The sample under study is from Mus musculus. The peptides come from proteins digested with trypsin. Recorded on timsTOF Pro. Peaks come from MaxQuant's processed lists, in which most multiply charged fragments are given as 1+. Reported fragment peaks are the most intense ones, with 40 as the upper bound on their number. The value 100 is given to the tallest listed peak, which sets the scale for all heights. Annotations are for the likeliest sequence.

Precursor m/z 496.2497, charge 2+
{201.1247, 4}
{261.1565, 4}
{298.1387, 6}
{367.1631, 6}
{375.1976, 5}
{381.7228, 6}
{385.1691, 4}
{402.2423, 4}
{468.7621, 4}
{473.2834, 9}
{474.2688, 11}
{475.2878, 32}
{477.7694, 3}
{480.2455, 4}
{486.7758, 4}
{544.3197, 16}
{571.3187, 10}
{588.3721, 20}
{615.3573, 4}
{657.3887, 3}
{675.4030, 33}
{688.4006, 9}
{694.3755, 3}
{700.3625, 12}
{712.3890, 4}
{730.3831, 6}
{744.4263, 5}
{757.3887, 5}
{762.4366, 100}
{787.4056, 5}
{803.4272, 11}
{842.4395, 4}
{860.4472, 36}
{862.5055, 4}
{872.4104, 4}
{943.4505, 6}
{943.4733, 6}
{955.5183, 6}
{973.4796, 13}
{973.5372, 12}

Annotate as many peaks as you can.
375.1976 = y3 +EAR | 474.2688 = y4 +V | 688.4006 = y5 +K[+86.0368] | 803.4272 = y6 +D | 860.4472 = y7 +G | 842.4395 = y7-H2O

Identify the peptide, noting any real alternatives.
MGDK[+86.0368]VEAR
P(correct): 0.90